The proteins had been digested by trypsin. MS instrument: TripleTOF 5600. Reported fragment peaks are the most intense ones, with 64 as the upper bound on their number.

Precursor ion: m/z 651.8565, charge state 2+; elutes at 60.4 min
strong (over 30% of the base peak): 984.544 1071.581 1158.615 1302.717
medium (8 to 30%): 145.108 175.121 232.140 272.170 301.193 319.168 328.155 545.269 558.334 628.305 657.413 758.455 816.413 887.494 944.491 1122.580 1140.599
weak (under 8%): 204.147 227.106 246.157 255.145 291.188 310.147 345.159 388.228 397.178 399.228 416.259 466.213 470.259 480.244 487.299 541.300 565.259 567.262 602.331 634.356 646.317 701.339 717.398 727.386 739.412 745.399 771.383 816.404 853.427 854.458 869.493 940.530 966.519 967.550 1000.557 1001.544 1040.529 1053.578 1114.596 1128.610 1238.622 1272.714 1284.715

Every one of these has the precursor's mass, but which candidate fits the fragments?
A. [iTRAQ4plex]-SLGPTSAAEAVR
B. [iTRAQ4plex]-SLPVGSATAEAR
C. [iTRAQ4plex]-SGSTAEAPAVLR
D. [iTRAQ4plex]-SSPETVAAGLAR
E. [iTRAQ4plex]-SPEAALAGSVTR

Answer: D ([iTRAQ4plex]-SSPETVAAGLAR). Ion matches (b and y): 4 for A, 5 for B, 4 for C, 18 for D and 4 for E.

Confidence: 0.99
Identified fragments: 145.108 (cleaved tag), 175.121 (y1), 204.147 (a1), 232.140 (b1), 246.157 (y2), 319.168 (b2), 388.228 (a3), 399.228 (y4-NH3), 416.259 (y4), 487.299 (y5), 541.300 (y6-NH3), 545.269 (b4), 558.334 (y6), 628.305 (b5-H2O), 646.317 (b5), 657.413 (y7), 727.386 (b6-H2O), 745.399 (b6), 758.455 (y8), 816.413 (b7), 869.493 (y9-H2O), 887.494 (y9), 944.491 (b9), 966.519 (y10-H2O), 984.544 (y10), 1053.578 (y11-H2O), 1071.581 (y11), 1128.610 (b11), 1302.717 (precursor)